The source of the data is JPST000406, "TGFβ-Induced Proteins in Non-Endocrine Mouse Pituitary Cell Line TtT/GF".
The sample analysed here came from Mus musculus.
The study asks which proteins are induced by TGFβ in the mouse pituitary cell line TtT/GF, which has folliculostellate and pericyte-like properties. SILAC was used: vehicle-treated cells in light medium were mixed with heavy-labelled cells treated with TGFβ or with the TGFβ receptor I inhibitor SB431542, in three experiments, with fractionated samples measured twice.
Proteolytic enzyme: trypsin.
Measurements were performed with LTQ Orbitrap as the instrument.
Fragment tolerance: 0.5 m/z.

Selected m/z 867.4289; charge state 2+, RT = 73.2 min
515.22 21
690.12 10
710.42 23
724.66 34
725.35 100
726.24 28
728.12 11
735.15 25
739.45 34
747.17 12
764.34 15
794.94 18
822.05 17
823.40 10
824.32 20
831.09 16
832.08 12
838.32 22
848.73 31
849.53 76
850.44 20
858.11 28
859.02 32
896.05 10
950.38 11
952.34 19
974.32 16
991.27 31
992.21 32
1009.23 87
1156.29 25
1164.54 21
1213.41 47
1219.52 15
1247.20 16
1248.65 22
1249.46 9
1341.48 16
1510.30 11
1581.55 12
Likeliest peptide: YTQQGFGNLPIC(cam)MAK(+6) (confidence 99%)
PTMs: carbamidomethylation on C12 and a heavy SILAC label on K15
Elemental formula: C70[13C]6H118N20O22S2
Precursor error: +3.5 ppm
From protein: Monofunctional C1-tetrahydrofolate synthase, mitochondrial (Mthfd1l, Q3V3R1)
Protein's organism: Mus musculus
Residues whose order the peaks leave open: Y1-T2, F6-G7, L9-I11, C12-M13
Ions assigned:
515.22 21 y4
690.12 10 ?
710.42 23 ?
724.66 34 ?
725.35 100 y6 or b6
726.24 28 ?
728.12 11 ?
735.15 25 y13^2
739.45 34 ?
747.17 12 ?
764.34 15 ?
794.94 18 ?
822.05 17 ?
823.40 10 ?
824.32 20 ?
831.09 16 ?
832.08 12 ?
838.32 22 y7
848.73 31 ?
849.53 76 ?
850.44 20 ?
858.11 28 precursor-H2O^2
859.02 32 ?
896.05 10 b8
950.38 11 ?
952.34 19 y8
974.32 16 ?
991.27 31 b9-H2O
992.21 32 b9-NH3 or y9-NH3
1009.23 87 y9 or b9
1156.29 25 y10
1164.54 21 ?
1213.41 47 y11
1219.52 15 b11
1247.20 16 ?
1248.65 22 ?
1249.46 9 ?
1341.48 16 y12
1510.30 11 b13
1581.55 12 b14